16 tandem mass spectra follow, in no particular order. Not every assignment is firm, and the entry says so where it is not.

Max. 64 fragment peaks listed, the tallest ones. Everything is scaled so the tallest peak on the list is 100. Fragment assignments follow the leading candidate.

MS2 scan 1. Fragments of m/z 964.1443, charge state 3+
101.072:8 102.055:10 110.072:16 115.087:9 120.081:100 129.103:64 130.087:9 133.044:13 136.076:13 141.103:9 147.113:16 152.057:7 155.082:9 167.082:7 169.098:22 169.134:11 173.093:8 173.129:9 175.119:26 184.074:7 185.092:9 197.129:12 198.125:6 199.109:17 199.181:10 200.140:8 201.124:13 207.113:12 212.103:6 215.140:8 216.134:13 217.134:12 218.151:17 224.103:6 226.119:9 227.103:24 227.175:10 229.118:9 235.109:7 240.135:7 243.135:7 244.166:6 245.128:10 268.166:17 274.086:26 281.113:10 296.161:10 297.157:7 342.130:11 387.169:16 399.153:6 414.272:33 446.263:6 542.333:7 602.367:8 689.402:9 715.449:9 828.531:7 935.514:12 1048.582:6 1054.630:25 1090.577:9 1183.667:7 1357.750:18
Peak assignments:
147.113	y1+ +K
218.151	y2+ +A
414.272	y4+ +PV
542.333	y6+ +GA
689.402	y7+ +F
1357.750	y14+
235.109	b2+ +FS
129.103	y1-H2O+
130.087	y1-NH3+
200.140	y2-H2O+
201.124	y2-NH3+
207.113	a2+
226.119	internal-GAP
268.166	internal-PAV
120.081	Imm-F
Plausible peptides: {"FSSGPSNLFGAATS(ph)KPAVSSNLFGAPVAK via the M+1 peak": "30%", "FSS(ph)GPSNLFGAATSKPAVSSNLFGAPVAK via the M+1 peak": "20%", "FSSGPS(ph)NLFGAATSKPAVSSNLFGAPVAK via the M+1 peak": "20%", "FSSGPSNLFGAAT(ph)SKPAVSSNLFGAPVAK via the M+1 peak": "15%", "anything else": "15%"}
Protein's organism: Neurospora crassa

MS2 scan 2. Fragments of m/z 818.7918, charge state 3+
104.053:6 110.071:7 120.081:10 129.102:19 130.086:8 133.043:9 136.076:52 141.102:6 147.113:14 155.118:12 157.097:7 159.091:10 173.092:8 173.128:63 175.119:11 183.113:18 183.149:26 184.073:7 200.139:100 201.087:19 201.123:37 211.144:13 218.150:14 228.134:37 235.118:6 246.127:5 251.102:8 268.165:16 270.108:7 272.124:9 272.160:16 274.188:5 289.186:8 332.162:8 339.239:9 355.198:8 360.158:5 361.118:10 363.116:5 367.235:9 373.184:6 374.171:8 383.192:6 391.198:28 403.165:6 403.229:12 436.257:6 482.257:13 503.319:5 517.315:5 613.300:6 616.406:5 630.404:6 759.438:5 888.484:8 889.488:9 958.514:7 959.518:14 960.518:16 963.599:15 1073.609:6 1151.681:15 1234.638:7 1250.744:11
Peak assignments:
147.113	y1+ +K
218.150	y2+ +A
503.319	y5+ +ATI
616.406	y6+ +L
963.599	y9+ +PHL
1151.681	y11+ +ST
1250.744	y12+ +V
228.134	b2+ +NL
391.198	b3+ +Y
129.102	y1-H2O+
130.086	y1-NH3+
201.123	y2-NH3+
373.184	b3-H2O+
374.171	b3-NH3+
200.139	a2+
157.097	internal-GV
173.092	internal-AT
183.149	internal-PI-CO
211.144	internal-PI
235.118	internal-PH
251.102	internal-YS
268.165	internal-PIG
272.124	internal-GVD
355.198	internal-SPIG
360.158	internal-DMI
367.235	internal-PIGV
403.165	internal-GVDM
613.300	internal-PIGVDM
104.053	Imm-M
110.071	Imm-H
136.076	Imm-Y
Plausible peptides: {"NLYSPIGVDMIVSTPHLLATIAK via the M+1 peak": "90%"}
Matched intensity: 59%; Cleavages seen: 9 of 22; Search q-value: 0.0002; Protein's organism: Neurospora crassa; Order taken from the database: N1-L2, S4-I11, S13-T14, P15-L17, A19-I21

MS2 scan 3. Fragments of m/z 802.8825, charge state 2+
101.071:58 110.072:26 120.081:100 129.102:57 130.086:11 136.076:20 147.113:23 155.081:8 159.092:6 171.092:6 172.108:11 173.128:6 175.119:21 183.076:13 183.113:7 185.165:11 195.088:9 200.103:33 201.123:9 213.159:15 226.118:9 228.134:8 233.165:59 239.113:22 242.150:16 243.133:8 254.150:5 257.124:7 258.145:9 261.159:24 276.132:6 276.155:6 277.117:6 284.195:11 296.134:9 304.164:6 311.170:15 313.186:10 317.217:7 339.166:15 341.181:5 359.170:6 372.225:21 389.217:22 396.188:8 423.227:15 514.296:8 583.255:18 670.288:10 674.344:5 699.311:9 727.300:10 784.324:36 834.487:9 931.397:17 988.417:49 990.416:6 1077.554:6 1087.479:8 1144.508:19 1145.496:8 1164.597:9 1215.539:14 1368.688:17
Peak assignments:
147.113	y1+ +K
276.155	y2+ +E
423.227	y3+ +F
583.255	y4+ +C(cam)
670.288	y5+ +S
727.300	y6+ +G
784.324	y7+ +G
931.397	y8+ +F
988.417	y9+ +G
1087.479	y10+ +V
1144.508	y11+ +G
1215.539	y12+ +A
261.159	b2+ +FL
389.217	b3+ +Q
129.102	y1-H2O+
130.086	y1-NH3+
258.145	y2-H2O+
233.165	a2+
172.108	internal-QA-CO
200.103	internal-QA
228.134	internal-AGV
242.150	internal-LQ
257.124	internal-QAG
277.117	internal-FE
304.164	internal-VGF
313.186	internal-LQA
101.071	Imm-Q
120.081	Imm-F
Plausible peptides: {"FLQAGVGFGGSC(cam)FEK via the M+1 peak": "99%"}
Matched intensity: 63%; Cleavages seen: 13 of 14; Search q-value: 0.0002; Protein's organism: Neurospora crassa; Order taken from the database: F1-L2

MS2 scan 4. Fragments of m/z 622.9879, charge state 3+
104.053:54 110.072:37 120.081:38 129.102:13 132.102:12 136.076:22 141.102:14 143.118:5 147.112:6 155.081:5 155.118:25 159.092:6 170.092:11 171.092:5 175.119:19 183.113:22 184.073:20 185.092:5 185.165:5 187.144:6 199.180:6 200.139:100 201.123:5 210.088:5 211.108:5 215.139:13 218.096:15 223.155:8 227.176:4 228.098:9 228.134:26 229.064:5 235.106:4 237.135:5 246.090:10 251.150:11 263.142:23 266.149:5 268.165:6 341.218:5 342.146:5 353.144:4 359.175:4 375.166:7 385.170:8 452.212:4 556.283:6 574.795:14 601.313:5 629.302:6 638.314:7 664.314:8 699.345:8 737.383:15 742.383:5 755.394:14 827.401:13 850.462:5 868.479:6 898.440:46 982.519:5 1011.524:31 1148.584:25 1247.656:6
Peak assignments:
175.119	y1+ +R
556.283	y4+ +YFA
699.345	y5+ +E(me)
827.401	y6+ +Q
898.440	y7+ +A
1011.524	y8+ +L
1148.584	y9+ +H
574.795	y9++
1247.656	y10+ +V
228.134	b2+ +NI
211.108	b2-NH3+
200.139	a2+
223.155	internal-HL-CO
235.106	internal-SF
237.135	internal-VH
251.150	internal-HL
110.072	Imm-H
120.081	Imm-F
136.076	Imm-Y
Plausible peptides: {"NIGTSFVHLAQE(me)YFAR": "90%"}
Mass error: -0.3 ppm; Matched intensity: 50%; Cleavages seen: 9 of 15; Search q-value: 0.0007; Protein's organism: Neurospora crassa; Order taken from the database: N1-I2, G3-F6, Y13-A15

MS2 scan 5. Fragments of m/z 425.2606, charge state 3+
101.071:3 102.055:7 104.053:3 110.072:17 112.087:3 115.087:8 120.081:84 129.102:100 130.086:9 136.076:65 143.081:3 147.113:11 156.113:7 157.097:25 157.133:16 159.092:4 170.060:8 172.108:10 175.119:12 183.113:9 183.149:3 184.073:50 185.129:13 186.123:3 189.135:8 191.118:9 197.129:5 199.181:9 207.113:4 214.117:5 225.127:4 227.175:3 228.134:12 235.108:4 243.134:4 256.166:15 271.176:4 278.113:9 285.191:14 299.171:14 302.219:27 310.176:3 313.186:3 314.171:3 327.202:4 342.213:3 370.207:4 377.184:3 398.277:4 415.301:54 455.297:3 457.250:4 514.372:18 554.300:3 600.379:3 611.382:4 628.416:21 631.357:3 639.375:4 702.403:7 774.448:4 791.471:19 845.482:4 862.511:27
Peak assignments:
189.135	y1+ +R(me)
302.219	y2+ +L
415.301	y3+ +L
514.372	y4+ +V
628.416	y5+ +N
791.471	y6+ +Y
862.511	y7+ +A
157.097	b2+ +GV
228.134	b3+ +A
299.171	b4+ +A
172.108	y1-NH3+
285.191	y2-NH3+
398.277	y3-NH3+
611.382	y5-NH3+
774.448	y6-NH3+
845.482	y7-NH3+
129.102	a2+
271.176	a4+
115.087	internal-AA-CO
143.081	internal-AA
157.133	internal-AI-CO
185.129	internal-AI
186.123	internal-NV-CO
199.181	internal-LL-CO
207.113	internal-AY-CO
214.117	internal-NV
227.175	internal-LL
235.108	internal-AY
256.166	internal-AAI
278.113	internal-YN
327.202	internal-NVL
377.184	internal-YNV
136.076	Imm-Y
Plausible peptides: {"GVAAIAYNVLLR(me)": "90%"}
Mass error: +3.6 ppm; Matched intensity: 65%; Cleavages seen: 10 of 11; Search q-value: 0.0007; Protein's organism: Neurospora crassa; Order taken from the database: G1-V2

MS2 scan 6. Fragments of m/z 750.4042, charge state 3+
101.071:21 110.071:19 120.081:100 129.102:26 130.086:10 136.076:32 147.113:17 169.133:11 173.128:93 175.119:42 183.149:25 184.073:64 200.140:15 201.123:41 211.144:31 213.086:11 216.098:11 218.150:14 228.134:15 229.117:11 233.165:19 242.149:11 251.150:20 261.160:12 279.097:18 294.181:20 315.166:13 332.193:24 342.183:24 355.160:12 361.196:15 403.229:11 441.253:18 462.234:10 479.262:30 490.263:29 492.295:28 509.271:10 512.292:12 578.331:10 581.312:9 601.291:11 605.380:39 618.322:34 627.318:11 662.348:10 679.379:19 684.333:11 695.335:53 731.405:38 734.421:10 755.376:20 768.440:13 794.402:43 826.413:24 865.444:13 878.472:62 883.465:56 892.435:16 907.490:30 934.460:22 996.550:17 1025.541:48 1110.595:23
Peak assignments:
175.119	y1+ +R
403.229	y3+ +VE
490.263	y4+ +S
618.322	y5+ +Q
731.405	y6+ +L
878.472	y7+ +F
1025.541	y8+ +F
251.150	b2+ +HL
492.295	b4+ +QL
605.380	b5+ +I
768.440	b6+ +Y
883.465	b7+ +D
996.550	b8+ +I
1110.595	b9+ +N
601.291	y5-NH3+
361.196	b3-H2O+
200.140	internal-IN-CO
201.123	internal-DI-CO
216.098	internal-QS
228.134	internal-IN
229.117	internal-DI
233.165	internal-LF-CO
242.149	internal-LQ
261.160	internal-LF
279.097	internal-YD
315.166	internal-QSV
101.071	Imm-Q
110.071	Imm-H
120.081	Imm-F
136.076	Imm-Y
Plausible peptides: {"HLQLIYDINLFFLQSVER via the M+1 peak": "90%", "HLQLIYDIN(deam)LFFLQSVER": "5%"}
Matched intensity: 52%; Cleavages seen: 14 of 17; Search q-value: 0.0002; Protein's organism: Neurospora crassa; Order taken from the database: H1-L2, Q3-L4, V16-E17

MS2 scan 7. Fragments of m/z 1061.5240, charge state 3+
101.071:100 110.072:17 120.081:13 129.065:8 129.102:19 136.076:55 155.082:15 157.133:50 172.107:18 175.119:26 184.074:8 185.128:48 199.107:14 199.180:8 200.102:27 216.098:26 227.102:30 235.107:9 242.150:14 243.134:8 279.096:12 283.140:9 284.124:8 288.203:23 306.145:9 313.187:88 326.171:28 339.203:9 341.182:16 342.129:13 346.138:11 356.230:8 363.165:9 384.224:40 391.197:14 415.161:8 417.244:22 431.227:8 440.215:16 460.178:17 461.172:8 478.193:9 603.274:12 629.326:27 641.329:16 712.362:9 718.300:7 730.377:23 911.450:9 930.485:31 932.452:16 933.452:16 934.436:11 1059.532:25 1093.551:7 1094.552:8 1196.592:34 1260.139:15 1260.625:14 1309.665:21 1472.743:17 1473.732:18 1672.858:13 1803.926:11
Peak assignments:
175.119	y1+ +R
288.203	y2+ +I
417.244	y3+ +E
629.326	y5+ +PD
730.377	y6+ +T
930.485	y8+ +SI
1059.532	y9+ +E
1196.592	y10+ +H
1309.665	y11+ +L
1472.743	y12+ +Y
1672.858	y14+ +SL
1260.139	y21++
185.128	b2+ +AL
313.187	b3+ +Q
384.224	b4+ +A
712.362	y6-H2O+
157.133	a2+
356.230	a4+
172.107	internal-QA-CO
199.107	internal-TP
200.102	internal-QA
227.102	internal-PE
235.107	internal-AY
242.150	internal-LQ
243.134	internal-EI
279.096	internal-YD
326.171	internal-PEV
342.129	internal-DPE
363.165	internal-QAY
391.197	internal-NYL
440.215	internal-PEVN
478.193	internal-QAYD
603.274	internal-PEVNY
101.071	Imm-Q
110.072	Imm-H
136.076	Imm-Y
Plausible peptides: {"ALQAYDPEVNYLMSLYLHESITPDEIR via the M+2 peak": "75%", "ALQAYDPEVN(deam)YLMSLYLHESITPDEIR via the M+1 peak": "25%"}
Protein's organism: Neurospora crassa

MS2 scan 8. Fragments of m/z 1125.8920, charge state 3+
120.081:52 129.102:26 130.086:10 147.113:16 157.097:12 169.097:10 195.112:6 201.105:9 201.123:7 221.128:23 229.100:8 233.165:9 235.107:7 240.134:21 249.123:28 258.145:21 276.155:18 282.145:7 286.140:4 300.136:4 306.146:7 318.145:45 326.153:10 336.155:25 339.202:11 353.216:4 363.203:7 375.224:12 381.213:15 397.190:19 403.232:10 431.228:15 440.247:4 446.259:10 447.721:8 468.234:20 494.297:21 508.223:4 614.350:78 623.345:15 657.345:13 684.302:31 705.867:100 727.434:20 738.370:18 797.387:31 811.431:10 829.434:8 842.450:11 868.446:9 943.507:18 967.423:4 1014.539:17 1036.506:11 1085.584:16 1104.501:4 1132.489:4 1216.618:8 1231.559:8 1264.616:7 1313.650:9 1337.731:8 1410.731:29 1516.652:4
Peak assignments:
147.113	y1+ +K
276.155	y2+ +E
375.224	y3+ +V
446.259	y4+ +A
614.350	y6+ +PA
727.434	y7+ +I
842.450	y8+ +D
943.507	y9+ +T
1014.539	y10+ +A
1085.584	y11+ +A
1216.618	y12+ +M
657.345	y13++ +P
1410.731	y14+ +P
705.867	y14++
249.123	b2+ +TF
336.155	b3+ +S
829.434	b8+
129.102	y1-H2O+
130.086	y1-NH3+
258.145	y2-H2O+
1264.616	y24-H2O++
318.145	b3-H2O+
431.228	b4-H2O+
811.431	b8-H2O+
221.128	a2+
157.097	internal-VG
169.097	internal-PA
195.112	internal-PP
201.105	internal-PM-CO
201.123	internal-SL
229.100	internal-PM
235.107	internal-FS
240.134	internal-PAA
282.145	internal-PPS
286.140	internal-GVE
300.136	internal-PMA
326.153	internal-PPM
339.202	internal-PAAV
353.216	internal-IPAA
381.213	internal-PPSV
397.190	internal-PPMA
403.232	internal-FVGV
494.297	internal-PPSVI
120.081	Imm-F
Plausible peptides: {"TFSLPPSVIEDC(cam)SFVGVEPPMAATDIPAAVEK via the M+1 peak": "99%"}
Matched intensity: 79%; Cleavages seen: 16 of 31; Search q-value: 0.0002; Protein's organism: Neurospora crassa; Order taken from the database: T1-F2, L4-V8, I9-E18, P27-A28

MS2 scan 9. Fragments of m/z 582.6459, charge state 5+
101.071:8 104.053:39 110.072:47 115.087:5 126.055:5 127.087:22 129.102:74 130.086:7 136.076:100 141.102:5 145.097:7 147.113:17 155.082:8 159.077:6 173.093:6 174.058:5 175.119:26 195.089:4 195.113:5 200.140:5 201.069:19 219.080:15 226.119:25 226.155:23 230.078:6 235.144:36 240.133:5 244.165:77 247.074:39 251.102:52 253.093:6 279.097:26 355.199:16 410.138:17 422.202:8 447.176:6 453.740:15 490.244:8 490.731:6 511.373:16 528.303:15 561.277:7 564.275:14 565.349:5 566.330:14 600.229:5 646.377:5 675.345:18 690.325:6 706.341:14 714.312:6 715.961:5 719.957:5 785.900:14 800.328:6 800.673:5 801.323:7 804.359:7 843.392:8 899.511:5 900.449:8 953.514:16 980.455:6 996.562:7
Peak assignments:
147.113	y1+ +K
244.165	y2+ +P
706.341	y6+
843.392	y7+ +H
422.202	y7++
980.455	y8+ +H
490.731	y8++
800.328	y21+++
247.074	b2+ +MD
410.138	b3+ +Y
129.102	y1-H2O+
130.086	y1-NH3+
226.155	y2-H2O+
355.199	y3-H2O+
219.080	a2+
127.087	internal-GP-CO
155.082	internal-GP
195.089	internal-HG
226.119	internal-PQ
251.102	internal-DY-CO
253.093	internal-DH
279.097	internal-DY
101.071	Imm-Q
104.053	Imm-M
110.072	Imm-H
136.076	Imm-Y
Plausible peptides: {"MDYVGPQDDHAHDHGHDHHGFEEPK via the M+2 peak": "90%"}
Matched intensity: 65%; Cleavages seen: 8 of 24; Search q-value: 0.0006; Protein's organism: Neurospora crassa; Order taken from the database: M1-D2, G5-D17, G20-E23

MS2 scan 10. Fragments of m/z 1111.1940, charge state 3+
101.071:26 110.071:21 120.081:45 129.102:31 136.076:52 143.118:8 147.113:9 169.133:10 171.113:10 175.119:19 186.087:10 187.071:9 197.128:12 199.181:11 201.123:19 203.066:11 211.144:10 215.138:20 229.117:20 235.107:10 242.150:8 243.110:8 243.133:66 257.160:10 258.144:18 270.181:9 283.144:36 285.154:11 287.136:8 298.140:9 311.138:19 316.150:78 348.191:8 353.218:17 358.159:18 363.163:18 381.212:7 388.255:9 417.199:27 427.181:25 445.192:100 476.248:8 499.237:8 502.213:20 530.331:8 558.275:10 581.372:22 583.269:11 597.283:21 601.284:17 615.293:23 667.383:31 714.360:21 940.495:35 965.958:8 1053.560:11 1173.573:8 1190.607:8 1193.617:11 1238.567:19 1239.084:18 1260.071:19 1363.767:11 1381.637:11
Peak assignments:
147.113	y1+ +K
388.255	y3+ +LQ
530.331	y5+ +AA
667.383	y6+ +H
940.495	y9+ +GTD
1053.560	y10+ +L
1190.607	y11+ +H
965.958	y17++
1260.071	y22++
203.066	b2+ +SD
316.150	b3+ +L
445.192	b4+ +E
558.275	b5+ +I
615.293	b6+ +G
714.360	b7+ +V
129.102	y1-H2O+
258.144	y2-NH3+
257.160	y5-NH3++
298.140	b3-H2O+
427.181	b4-H2O+
597.283	b6-H2O+
417.199	a4+
143.118	internal-IG-CO
171.113	internal-IG
187.071	internal-GQ(deam)
201.123	internal-DL-CO
215.138	internal-LE-CO
229.117	internal-DL
242.150	internal-LQ
243.133	internal-LE
270.181	internal-IGV
358.159	internal-DLE
101.071	Imm-Q
110.071	Imm-H
120.081	Imm-F
Plausible peptides: {"SDLEIGVVGQ(deam)TWDSTFEFEHLGTDHAALQK": "85%", "anything else": "15%"}
Mass error: -2.4 ppm; Matched intensity: 65%; Cleavages seen: 15 of 29; Protein's organism: Neurospora crassa; Order taken from the database: S1-D2, G9-D13, S14-E19, G22-D24, L28-Q29

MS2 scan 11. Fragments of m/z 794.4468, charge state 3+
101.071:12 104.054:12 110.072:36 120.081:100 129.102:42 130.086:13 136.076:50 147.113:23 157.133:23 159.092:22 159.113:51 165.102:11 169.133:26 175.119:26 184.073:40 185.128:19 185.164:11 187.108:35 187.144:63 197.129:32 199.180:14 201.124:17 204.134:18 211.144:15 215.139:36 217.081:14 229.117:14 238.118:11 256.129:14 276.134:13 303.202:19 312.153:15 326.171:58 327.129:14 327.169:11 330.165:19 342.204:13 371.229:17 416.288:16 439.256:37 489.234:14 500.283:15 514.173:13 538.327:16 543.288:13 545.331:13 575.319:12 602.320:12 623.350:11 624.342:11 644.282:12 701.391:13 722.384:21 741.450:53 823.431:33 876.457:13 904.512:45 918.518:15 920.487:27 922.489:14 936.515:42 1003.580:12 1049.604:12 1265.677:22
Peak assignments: nothing assigned
Plausible peptides: unassigned

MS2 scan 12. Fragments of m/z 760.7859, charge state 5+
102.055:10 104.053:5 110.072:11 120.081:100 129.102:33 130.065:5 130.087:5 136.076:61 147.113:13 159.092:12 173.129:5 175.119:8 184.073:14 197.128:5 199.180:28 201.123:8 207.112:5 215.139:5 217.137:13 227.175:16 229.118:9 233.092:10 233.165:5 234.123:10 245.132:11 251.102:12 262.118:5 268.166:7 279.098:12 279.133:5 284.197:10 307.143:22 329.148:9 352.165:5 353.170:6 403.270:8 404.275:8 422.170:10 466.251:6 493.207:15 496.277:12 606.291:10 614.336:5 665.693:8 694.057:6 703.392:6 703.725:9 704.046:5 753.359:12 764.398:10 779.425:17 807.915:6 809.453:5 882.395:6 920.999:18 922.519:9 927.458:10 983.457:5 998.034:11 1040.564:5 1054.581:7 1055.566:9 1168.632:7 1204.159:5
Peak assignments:
147.113	y1+ +K
307.143	y2+ +C(cam)
422.170	y3+ +D
493.207	y4+ +A
606.291	y5+ +L
753.359	y6+ +F
882.395	y7+ +E
983.457	y8+ +T
227.175	b2+ +LI
920.999	b16++
614.336	b16+++
998.034	b18++ +PG
665.693	b18+++
1054.581	b19++ +L
703.392	b19+++
1168.632	b21++ +LD
779.425	b21+++
1204.159	b22++ +A
129.102	y1-H2O+
130.087	y1-NH3+
199.180	a2+
173.129	internal-IS-CO
201.123	internal-IS
229.118	internal-LD
268.166	internal-PGL
284.197	internal-GLL
496.277	internal-PGLLD
102.055	Imm-E
110.072	Imm-H
120.081	Imm-F
703.725	b19+++ M+1
Plausible peptides: {"LISLHSRPELLESHLDPGLLDAFSSSTEFLADC(cam)K via the M+2 peak": "90%"}
Matched intensity: 59%; Cleavages seen: 14 of 33; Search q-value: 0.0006; Protein's organism: Neurospora crassa; Order taken from the database: S3-D16, P17-G18, L20-D21, F23-S26

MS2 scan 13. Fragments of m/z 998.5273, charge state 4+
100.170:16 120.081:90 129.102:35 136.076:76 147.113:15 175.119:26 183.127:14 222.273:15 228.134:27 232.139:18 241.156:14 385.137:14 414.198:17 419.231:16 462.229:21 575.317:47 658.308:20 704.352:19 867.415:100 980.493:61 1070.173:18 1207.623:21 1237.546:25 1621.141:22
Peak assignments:
175.119	y1+ +R
232.139	y2+ +G
462.229	y4+ +TE
575.317	y5+ +L
704.352	y6+ +E
867.415	y7+ +Y
980.493	y8+ +I
1207.623	y10+ +NI
228.134	internal-VQ
120.081	Imm-F
136.076	Imm-Y
Plausible peptides: {"LKAQAIDASLSFVQLPSATHYLDEAINIIYELTEGR via the M+1 peak": "55%", "anything else": "45%"}

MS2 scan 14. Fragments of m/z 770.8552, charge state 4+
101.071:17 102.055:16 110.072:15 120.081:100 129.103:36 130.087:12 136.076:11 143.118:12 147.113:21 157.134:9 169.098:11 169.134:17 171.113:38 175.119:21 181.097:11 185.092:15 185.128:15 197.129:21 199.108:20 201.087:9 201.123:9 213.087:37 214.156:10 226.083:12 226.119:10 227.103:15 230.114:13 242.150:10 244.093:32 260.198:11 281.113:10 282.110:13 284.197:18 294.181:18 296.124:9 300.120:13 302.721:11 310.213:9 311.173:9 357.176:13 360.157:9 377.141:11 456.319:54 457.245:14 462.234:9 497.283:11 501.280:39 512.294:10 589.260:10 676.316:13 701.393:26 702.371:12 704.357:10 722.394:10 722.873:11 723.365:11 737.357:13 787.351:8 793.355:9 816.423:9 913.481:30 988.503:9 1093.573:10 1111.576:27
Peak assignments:
175.119	y1+ +R
501.280	y4+ +PQT
701.393	y6+ +SL
816.423	y7+ +D
913.481	y8+ +P
457.245	y8++
1111.576	y10+ +PT
244.093	b2+ +EN
357.176	b3+ +I
1093.573	y10-H2O+
226.083	b2-H2O+
102.055	a1+
282.110	internal-PDS-H2O
300.120	internal-PDS
360.157	internal-FPD
589.260	internal-PDFTQ
101.071	Imm-Q
120.081	Imm-F
Plausible peptides: {"ENIPES(ph)PTDGFPDFTQLPTPDSLPQTR via the M+1 peak": "75%", "ENIPESPT(ph)DGFPDFTQLPTPDSLPQTR via the M+1 peak": "10%", "ENIPESPTDGFPDFT(ph)QLPTPDSLPQTR via the M+1 peak": "5%"}
Protein's organism: Neurospora crassa

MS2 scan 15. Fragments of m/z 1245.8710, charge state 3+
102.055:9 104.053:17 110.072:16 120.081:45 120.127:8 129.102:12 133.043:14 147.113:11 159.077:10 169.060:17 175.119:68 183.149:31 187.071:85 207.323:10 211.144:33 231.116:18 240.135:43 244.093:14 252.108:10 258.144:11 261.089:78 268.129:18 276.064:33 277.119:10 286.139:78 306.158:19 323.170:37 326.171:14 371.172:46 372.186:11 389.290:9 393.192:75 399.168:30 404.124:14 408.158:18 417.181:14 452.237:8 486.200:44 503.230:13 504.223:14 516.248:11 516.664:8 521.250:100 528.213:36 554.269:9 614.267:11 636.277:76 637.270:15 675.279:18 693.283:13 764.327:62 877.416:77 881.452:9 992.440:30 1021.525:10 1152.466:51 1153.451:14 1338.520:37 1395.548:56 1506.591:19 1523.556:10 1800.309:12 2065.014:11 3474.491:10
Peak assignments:
175.119	y1+ +R
306.158	y2+ +M
393.192	y3+ +S
521.250	y4+ +Q
636.277	y5+ +D
764.327	y6+ +Q
877.416	y7+ +L
992.440	y8+ +D
1152.466	y9+ +C(cam)
1338.520	y11+ +GE
1395.548	y12+ +G
187.071	b2+ +EG
286.139	b3+ +V
417.181	b4+ +M
693.283	b6+ +EF
503.230	y4-H2O+
504.223	y4-NH3+
1506.591	y13-NH3+
169.060	b2-H2O+
268.129	b3-H2O+
399.168	b4-H2O+
528.213	b5-H2O+
675.279	b6-H2O+
102.055	a1+
159.077	a2+
258.144	a3+
183.149	internal-PL-CO
211.144	internal-PL
231.116	internal-VM
244.093	internal-DQ
252.108	internal-NH
261.089	internal-ME
276.064	internal-DC(cam)
277.119	internal-EF
326.171	internal-PLD
371.172	internal-C(cam)PI
404.124	internal-C(cam)DQ
408.158	internal-MEF
486.200	internal-PLDC(cam)
104.053	Imm-M
110.072	Imm-H
120.081	Imm-F
133.043	Imm-C(cam)
Plausible peptides: {"EGVMEFLLANHPLDC(cam)PIC(cam)DQGGEC(cam)DLQDQSMR via the M+1 peak": "70%", "EGVMEFLLAN(deam)HPLDC(cam)PIC(cam)DQGGEC(cam)DLQDQSMR": "15%"}
Protein's organism: Neurospora crassa

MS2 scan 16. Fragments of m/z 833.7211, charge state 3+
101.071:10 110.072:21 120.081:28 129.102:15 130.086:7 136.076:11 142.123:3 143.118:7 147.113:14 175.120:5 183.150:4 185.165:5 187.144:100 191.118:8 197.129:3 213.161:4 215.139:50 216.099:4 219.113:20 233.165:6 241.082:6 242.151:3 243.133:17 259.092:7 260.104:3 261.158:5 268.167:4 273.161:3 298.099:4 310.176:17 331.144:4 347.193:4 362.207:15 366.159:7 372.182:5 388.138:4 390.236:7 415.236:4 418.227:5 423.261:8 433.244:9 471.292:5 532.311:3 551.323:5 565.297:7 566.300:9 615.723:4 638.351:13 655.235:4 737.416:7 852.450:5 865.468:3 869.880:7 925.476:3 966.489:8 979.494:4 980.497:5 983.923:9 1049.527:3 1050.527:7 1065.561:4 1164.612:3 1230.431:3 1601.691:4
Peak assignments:
147.113	y1+ +K
310.176	y2+ +Y
423.261	y3+ +L
551.323	y5+ +GA
638.351	y6+ +S
737.416	y7+ +V
852.450	y8+ +D
966.489	y9+ +N
1065.561	y10+ +V
1601.691	y14+
869.880	y15++ +H
983.923	y17++ +PM
215.139	b2+ +TL
362.207	b3+ +F
433.244	b4+ +A
532.311	b5+ +V
129.102	y1-H2O+
130.086	y1-NH3+
197.129	b2-H2O+
415.236	b4-H2O+
187.144	a2+
191.118	internal-FA-CO
216.099	internal-SGA
219.113	internal-FA
233.165	internal-LF-CO
242.151	internal-GAL
260.104	internal-C(cam)V
261.158	internal-LF
268.167	internal-AVP
298.099	internal-HC(cam)
366.159	internal-PMH
655.235	internal-PMHC(cam)E
110.072	Imm-H
120.081	Imm-F
136.076	Imm-Y
Plausible peptides: {"TLFAVPMHC(cam)ESC(cam)VNDVSGALYK via the M+1 peak": "99%"}
Matched intensity: 74%; Cleavages seen: 15 of 21; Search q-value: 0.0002; Protein's organism: Neurospora crassa; Order taken from the database: T1-L2, P6-M7, C9-C12, G18-A19

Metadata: Source organism: Neurospora crassa. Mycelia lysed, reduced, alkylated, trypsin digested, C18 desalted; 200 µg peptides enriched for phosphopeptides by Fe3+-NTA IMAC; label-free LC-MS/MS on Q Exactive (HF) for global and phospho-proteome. Protease used: trypsin.